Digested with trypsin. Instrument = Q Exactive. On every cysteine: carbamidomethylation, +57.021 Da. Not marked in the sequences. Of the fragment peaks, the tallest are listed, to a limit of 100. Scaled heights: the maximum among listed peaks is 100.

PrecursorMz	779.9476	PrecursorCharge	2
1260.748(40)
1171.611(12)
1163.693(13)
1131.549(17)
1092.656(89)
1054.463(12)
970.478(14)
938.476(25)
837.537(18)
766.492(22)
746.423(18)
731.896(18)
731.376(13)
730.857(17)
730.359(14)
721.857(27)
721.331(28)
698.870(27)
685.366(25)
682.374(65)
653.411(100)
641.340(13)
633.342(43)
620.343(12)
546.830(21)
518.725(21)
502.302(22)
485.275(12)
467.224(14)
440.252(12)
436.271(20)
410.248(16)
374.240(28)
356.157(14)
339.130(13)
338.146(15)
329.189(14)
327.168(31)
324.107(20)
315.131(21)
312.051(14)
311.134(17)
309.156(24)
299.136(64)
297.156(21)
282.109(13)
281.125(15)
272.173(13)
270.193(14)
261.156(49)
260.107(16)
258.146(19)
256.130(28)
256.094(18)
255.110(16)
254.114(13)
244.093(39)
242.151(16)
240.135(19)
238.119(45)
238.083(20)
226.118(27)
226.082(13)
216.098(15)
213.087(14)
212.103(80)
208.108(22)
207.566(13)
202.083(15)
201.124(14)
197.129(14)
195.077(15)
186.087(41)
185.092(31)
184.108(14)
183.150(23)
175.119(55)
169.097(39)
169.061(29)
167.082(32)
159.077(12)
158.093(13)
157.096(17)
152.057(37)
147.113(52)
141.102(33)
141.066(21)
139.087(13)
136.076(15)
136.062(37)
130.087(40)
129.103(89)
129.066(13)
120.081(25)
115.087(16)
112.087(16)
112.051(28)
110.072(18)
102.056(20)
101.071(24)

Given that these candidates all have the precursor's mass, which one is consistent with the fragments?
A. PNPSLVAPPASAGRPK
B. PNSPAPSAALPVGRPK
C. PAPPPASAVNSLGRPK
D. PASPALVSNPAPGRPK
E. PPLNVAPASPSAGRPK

B; PNSPAPSAALPVGRPK. Totals of matched b and y ions: 4 for A, 11 for B, 2 for C, 3 for D and 1 for E.

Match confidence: strong, 90%
Assigned peaks: immonium R-17 at 112.087; y1-18 at 129.103; y1-17 at 130.087; y1 at 147.113; a2 at 184.108; b2-17 at 195.077; b2 at 212.103; int. SPA-18 at 238.119; int. SPA at 256.130; b3-18 at 281.125; b3-17 at 282.109; b3 at 299.136; int. APSA at 327.168; int. PSAAL at 440.252; b5 at 467.224; y11^2+ at 546.830; y6 at 653.411; y7 at 766.492; y8 at 837.537; y11 at 1092.656; y12 at 1163.693; y13 at 1260.748